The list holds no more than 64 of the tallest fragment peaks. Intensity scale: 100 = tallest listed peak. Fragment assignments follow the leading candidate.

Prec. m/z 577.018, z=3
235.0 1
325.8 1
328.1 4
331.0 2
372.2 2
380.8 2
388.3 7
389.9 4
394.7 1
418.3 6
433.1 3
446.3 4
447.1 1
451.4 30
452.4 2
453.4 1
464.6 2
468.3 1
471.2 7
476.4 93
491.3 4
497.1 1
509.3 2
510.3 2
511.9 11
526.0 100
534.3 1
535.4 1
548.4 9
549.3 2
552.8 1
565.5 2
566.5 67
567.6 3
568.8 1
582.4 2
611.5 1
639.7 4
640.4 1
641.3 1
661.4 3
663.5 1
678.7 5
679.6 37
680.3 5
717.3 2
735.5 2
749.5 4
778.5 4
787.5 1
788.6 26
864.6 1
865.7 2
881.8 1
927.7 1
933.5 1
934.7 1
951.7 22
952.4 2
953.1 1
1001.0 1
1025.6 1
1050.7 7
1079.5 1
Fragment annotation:
| m/z | ion |
|---|---|
| 380.8 | y4-H2O++ |
| 389.9 | y4++ |
| 418.3 | b1 |
| 451.4 | y1 |
| 452.4 | y1 M+1 |
| 476.4 | b5++ |
| 526.0 | b6++ |
| 548.4 | y2-H2O |
| 549.3 | y2-H2O M+1 |
| 566.5 | y2 |
| 567.6 | y2 M+1 |
| 679.6 | y3 |
| 778.5 | y4 |
| 788.6 | b4 |
| 951.7 | b5 |
| 1050.7 | b6 |
Candidates, best first:
1) (+304.21)-LELQYVLDK(+304.21) - 99%
Mods: a TMTpro tag on the N-terminus and a TMTpro tag on K9
Molecular formula: C68[13C]14H135N13[15N]4O22
Intensity explained: 79%
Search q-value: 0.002
Species: Homo sapiens
Precursor neutral mass: 1728.032 Da
Cleavage: one end was not made by the enzyme

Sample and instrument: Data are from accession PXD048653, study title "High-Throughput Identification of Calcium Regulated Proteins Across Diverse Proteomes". Material from Homo sapiens was analysed. Proteins were subjected to digestion with trypsin. Tandem mass spectra were obtained on Orbitrap Eclipse by means of CID fragmentation. Fragments were measured at unit resolution, so match them within 0.5 m/z.